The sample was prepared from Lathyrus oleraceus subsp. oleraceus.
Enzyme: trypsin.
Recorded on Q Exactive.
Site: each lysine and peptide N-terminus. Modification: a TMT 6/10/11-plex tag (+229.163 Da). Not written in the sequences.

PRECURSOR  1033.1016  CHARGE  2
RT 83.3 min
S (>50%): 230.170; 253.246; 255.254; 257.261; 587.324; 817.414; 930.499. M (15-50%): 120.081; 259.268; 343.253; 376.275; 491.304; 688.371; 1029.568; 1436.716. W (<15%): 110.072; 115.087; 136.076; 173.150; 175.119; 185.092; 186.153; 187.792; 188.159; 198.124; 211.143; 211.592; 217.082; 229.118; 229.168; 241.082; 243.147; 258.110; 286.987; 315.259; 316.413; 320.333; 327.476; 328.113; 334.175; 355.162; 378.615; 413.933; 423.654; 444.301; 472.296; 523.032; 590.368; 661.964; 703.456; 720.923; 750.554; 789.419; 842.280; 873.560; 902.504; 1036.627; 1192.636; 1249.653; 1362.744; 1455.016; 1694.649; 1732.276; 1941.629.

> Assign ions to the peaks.
ion	m/z
imm. Y	136.08
DT internal	217.08
cleaved tag	230.17
a1	315.26
YGI internal	334.18
b1	343.25
y1	376.28
a2	444.30
b2	472.30
y2	491.30
b3	587.32
y3	590.37
b4	688.37
y4	703.46
a5	789.42
b5	817.41
y6	873.56
a6	902.50
b6	930.50
b7	1029.57
y7	1036.63
b8	1192.64
b9	1249.65
b10	1362.74

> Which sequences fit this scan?
LEDTELVYGIIVDK
Assignment confidence: 99%
Alternatives: none found

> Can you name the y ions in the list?
y1, y2, y3, y4, y6 and y7.